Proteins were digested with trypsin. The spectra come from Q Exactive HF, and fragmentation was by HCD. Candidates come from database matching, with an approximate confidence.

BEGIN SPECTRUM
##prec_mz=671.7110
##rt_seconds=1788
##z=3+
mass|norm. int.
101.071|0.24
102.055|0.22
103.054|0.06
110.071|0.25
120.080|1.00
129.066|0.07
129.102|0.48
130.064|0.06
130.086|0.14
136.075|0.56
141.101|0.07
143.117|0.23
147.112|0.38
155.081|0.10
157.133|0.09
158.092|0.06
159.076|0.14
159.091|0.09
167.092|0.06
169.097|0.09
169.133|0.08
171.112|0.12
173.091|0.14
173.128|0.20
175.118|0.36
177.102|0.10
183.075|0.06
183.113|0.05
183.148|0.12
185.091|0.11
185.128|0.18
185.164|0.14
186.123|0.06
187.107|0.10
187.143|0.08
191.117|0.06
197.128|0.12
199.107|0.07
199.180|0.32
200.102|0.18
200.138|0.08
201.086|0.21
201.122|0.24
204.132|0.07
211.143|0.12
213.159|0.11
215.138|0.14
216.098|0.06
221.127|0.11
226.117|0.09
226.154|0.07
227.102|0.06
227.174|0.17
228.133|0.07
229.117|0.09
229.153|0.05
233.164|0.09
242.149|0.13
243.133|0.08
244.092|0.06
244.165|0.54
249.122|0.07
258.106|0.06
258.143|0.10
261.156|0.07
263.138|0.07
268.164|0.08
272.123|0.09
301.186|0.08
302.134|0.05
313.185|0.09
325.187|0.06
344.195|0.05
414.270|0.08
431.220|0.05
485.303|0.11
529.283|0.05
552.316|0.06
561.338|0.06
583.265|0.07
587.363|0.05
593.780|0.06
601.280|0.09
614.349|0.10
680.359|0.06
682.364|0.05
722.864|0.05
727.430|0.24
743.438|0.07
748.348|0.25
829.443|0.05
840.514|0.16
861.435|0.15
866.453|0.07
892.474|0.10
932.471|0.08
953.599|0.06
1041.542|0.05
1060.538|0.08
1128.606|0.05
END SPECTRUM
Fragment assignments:
| m/z | ion |
|---|---|
| 101.071 | Q immonium |
| 102.055 | E immonium |
| 120.080 | F immonium |
| 129.102 | y1-H2O |
| 130.086 | y1-NH3 |
| 147.112 | y1 |
| 185.091 | a2 |
| 226.154 | y2-H2O |
| 242.149 | AGL internal |
| 244.165 | y2 |
| 258.106 | EAG internal |
| 268.164 | GLP internal |
| 272.123 | a3 |
| 313.185 | IAQ internal |
| 414.270 | y4 |
| 485.303 | y5 |
| 583.265 | b6-H2O |
| 601.280 | b6 |
| 614.349 | y6 |
| 727.430 | y7 |
| 748.348 | b7 |
| 840.514 | y8 |
| 861.435 | b8 |
| 932.471 | b9 |
| 953.599 | y9 |
| 1060.538 | b10 |
Candidate sequences: {"DPSSTLFIAQLLLEAGLPK": 0.99}
Modifications: none | Chemical formula: C93H153N21O28 | Precursor error: -4.1 ppm | Explained intensity: 39% | Bond coverage: 12 of 18 | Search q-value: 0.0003 | Residues whose order the peaks leave open: D1-L6, G16-L17